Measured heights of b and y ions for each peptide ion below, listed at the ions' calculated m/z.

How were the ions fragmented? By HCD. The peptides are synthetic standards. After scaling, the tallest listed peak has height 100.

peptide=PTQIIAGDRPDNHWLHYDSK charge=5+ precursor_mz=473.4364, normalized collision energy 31
147.1128	87	y1+
199.1077	22	b2+
234.1448	94	y2+
256.6212	3	y4++
327.1663	100	b3+
381.6927	4	y6++
400.5246	4	y9+++
440.2504	79	b4+
472.5724	3	b13+++
474.7323	15	y7++
512.2351	9	y4+
523.2515	14	y12+++
525.2905	5	b10++
543.2618	8	y8++
572.2935	5	b15+++
580.6010	12	y14+++
604.2800	87	y15+++
624.3715	1	b6+
641.9747	19	y16+++
649.2940	18	y5+
681.3930	1	b7+
706.3231	2	y11++
708.3549	8	b13++
762.3781	27	y6+
841.8871	4	y13++
857.9366	3	b15++
870.3979	11	y14++
905.9164	6	y15++
948.4574	11	y7+
962.4584	1	y16++
1199.5592	1	y9+

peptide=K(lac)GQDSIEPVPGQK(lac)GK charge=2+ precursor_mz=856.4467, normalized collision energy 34
147.1128	10	y1+
204.1343	7	y2+
258.1448	12	b2+
386.2034	14	b3+
404.2504	8	y3+
501.2303	11	b4+
686.3832	100	y6+
882.5043	39	y8+
1011.5469	12	y9+

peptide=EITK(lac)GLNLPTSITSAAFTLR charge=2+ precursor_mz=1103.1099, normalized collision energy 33
175.1190	9	y1+
243.1339	5	b2+
288.2030	2	y2+
389.2507	3	y3+
536.3191	4	y4+
544.2977	3	b4+
584.3220	2	y11++
601.3192	5	b5+
607.3562	4	y5+
678.3933	3	y6+
714.4033	2	b6+
765.4254	4	y7+
828.4462	2	b7+
866.4730	9	y8+
941.5302	4	b8+
979.5571	3	y9+
1066.5891	4	y10+
1167.6368	5	y11+
1264.6896	100	y12+
1377.7737	14	y13+
1491.8165	19	y14+
1604.9006	3	y15+
1661.9221	14	y16+

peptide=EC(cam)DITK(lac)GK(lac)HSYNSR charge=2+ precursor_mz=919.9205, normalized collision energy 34
175.1190	29	y1+
262.1510	4	y2+
376.1939	10	y3+
539.2573	16	y4+
610.8046	14	y9++
626.2892	47	y5+
661.3284	15	y10++
763.3482	66	y6+
963.4643	20	y7+
1020.4857	100	y8+
1220.6018	47	y9+
1321.6495	69	y10+
1434.7335	8	y11+
1549.7605	16	y12+

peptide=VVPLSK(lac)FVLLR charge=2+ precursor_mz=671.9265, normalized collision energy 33
175.1190	19	y1+
199.1441	10	b2+
288.2030	9	y2+
296.1969	6	b3+
401.2871	5	y3+
500.3555	7	y4+
572.8581	55	y9++
647.4239	22	y5+
847.5400	9	y6+
934.5720	100	y7+
1047.6561	25	y8+
1144.7089	62	y9+

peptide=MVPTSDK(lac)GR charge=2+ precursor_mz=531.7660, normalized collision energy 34
175.1190	5	y1+
231.1162	11	b2+
232.1404	3	y2+
317.6614	1	y5++
368.1852	2	y6++
416.7116	88	y7++
432.2565	21	y3+
466.2458	1	y8++
547.2834	7	y4+
634.3155	57	y5+
735.3632	60	y6+
832.4159	100	y7+
931.4843	2	y8+

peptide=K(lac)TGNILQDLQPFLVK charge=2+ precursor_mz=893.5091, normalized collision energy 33
147.1128	23	y1+
246.1812	17	y2+
302.1711	28	b2+
359.1925	13	b3+
359.2653	14	y3+
471.7482	4	b8++
473.2354	40	b4+
506.3337	5	y4+
586.3195	32	b5+
603.3865	100	y5+
699.4036	5	b6+
714.4165	10	y12++
731.4450	8	y6+
827.4622	3	b7+
844.5291	18	y7+
942.4891	11	b8+
959.5560	30	y8+
1055.5731	6	b9+
1087.6146	38	y9+
1183.6317	10	b10+
1200.6987	61	y10+
1313.7827	14	y11+
1427.8257	4	y12+
1484.8472	20	y13+
1585.8948	6	y14+

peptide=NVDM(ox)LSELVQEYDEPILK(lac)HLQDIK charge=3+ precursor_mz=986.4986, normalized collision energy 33
147.1128	22	y1+
214.1186	49	b2+
260.1969	51	y2+
329.1456	39	b3+
375.2238	17	y3+
476.1810	31	b4+
477.2744	4	y7++
503.2824	19	y4+
533.8164	3	y8++
589.2650	15	b5+
616.3665	23	y5+
638.8848	27	y10++
676.2971	4	b6+
703.4061	3	y11++
753.4254	80	y6+
805.3397	4	b7+
842.4512	13	y13++
906.9725	9	y14++
918.4237	12	b8+
953.5414	44	y7+
971.0018	15	y15++
1020.5360	15	y16++
1066.6255	41	y8+
1077.0781	10	y17++
1141.5994	4	y18++
1179.7096	10	y9+
1185.1154	9	y19++
1241.6575	6	y20++
1276.7623	100	y10+
1372.6886	3	y22++
1405.8049	31	y11+
1520.8319	39	y12+
1683.8953	23	y13+
1812.9379	14	y14+
1940.9963	7	y15+

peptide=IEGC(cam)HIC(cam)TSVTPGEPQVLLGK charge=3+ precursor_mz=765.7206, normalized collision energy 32
147.1128	57	y1+
159.1128	9	y3++
204.1343	22	y2+
243.1339	43	b2+
300.1554	17	b3+
317.2183	13	y3+
430.3024	22	y4+
435.6835	9	b7++
519.3031	69	y10++
529.3708	3	y5+
569.8270	10	y11++
597.2449	9	b5+
629.7814	20	b11++
662.8772	5	y13++
710.3290	18	b6+
754.4822	64	y7+
793.4163	2	y15++
883.5247	12	y8+
918.4879	2	y17++
940.5462	24	y9+
971.4073	10	b8+
1037.5990	100	y10+
1058.4393	21	b9+
1138.6466	15	y11+
1157.5078	37	b10+
1258.5554	7	b11+

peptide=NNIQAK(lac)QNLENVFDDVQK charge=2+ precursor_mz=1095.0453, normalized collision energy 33
147.1128	27	y1+
229.0931	100	b2+
275.1714	24	y2+
342.1772	32	b3+
374.2398	22	y3+
604.2937	29	y5+
751.3621	27	y6+

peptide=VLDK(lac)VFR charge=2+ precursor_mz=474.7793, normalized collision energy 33
175.1190	18	y1+
213.1598	10	b2+
322.1874	9	y2+
328.1867	2	b3+
421.2558	13	y3+
425.2451	2	y6++
621.3719	29	y4+
736.3988	100	y5+
849.4828	37	y6+

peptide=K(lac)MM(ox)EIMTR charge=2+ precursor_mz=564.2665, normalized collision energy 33
175.1190	33	y1+
276.1666	21	y2+
332.1638	30	b2+
398.6882	5	y6++
407.2071	51	y3+
464.2085	8	y7++
479.1992	13	b3+
520.2912	42	y4+
608.2418	10	b4+
649.3338	62	y5+
721.3259	5	b5+
796.3692	100	y6+
927.4097	50	y7+

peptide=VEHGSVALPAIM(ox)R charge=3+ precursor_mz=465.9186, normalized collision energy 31
175.1190	33	y1+
212.1030	6	b4++
218.1228	2	y3++
229.1183	9	b2+
253.6414	1	y4++
302.1678	100	y5++
322.1544	4	y2+
340.6718	1	b7++
358.7098	3	y6++
366.1772	18	b3+
394.2284	1	y7++
423.1987	6	b4+
435.2384	24	y3+
506.2755	19	y4+
510.2307	9	b5+
603.3283	66	y5+
609.2991	19	b6+
611.3184	1	b12++
680.3362	65	b7+
716.4124	1	y6+
787.4495	1	y7+
793.4203	14	b8+